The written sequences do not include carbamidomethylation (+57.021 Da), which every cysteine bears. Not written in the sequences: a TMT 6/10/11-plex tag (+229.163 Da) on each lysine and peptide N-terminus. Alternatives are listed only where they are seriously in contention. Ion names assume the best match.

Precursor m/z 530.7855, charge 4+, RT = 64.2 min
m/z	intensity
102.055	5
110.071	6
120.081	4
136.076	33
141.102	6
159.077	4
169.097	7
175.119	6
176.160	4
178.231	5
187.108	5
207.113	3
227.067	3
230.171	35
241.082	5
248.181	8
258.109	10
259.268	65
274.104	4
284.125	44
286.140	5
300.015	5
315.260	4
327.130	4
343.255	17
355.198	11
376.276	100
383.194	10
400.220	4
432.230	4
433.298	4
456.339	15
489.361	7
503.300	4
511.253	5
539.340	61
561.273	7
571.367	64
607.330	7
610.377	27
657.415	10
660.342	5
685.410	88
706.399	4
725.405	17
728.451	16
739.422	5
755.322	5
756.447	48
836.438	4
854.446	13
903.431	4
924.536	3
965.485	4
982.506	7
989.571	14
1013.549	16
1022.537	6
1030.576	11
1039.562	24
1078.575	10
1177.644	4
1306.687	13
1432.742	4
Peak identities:
376.276,y1 +K
539.340,y2 +Y
610.377,y3 +A
725.405,y4 +D
854.446,y5 +E
982.506,y6 +Q
343.255,b1 +L
456.339,b2 +L
571.367,b3 +D
685.410,b4 +N
756.447,b5 +A
924.536,b7 +PA
1039.562,b8 +D
836.438,y5-H2O
965.485,y6-NH3
739.422,b5-NH3
1022.537,b8-NH3
315.260,a1
657.415,a4
728.451,a5
141.102,AP-CO internal
169.097,AP internal
258.109,QE internal
284.125,PAD internal
286.140,ADV internal
383.194,PADV internal
511.253,PADVQ internal
102.055,Imm-E
136.076,Imm-Y
230.171,intact tag
Matches:
  LLDNAPADVQEDAYK (near certain)
Modifications: only the fixed ones; Theoretical neutral mass: 2119.1203 Da; Error: -3.5 ppm; Intensity explained: 72%; Bonds covered: 13 of 14; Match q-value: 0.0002; Neutral mass: 2119.113 Da; Residues the ladder does not order: P6-A7

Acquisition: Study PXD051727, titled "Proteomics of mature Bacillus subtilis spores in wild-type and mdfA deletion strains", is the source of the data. The origin of the sample is Bacillus subtilis PY79. The sample: strain: PY79; material: mature spores; extract: high pH reversed-phase peptide fraction; fraction: 2. The protease here was trypsin. Instrument used: Orbitrap Fusion.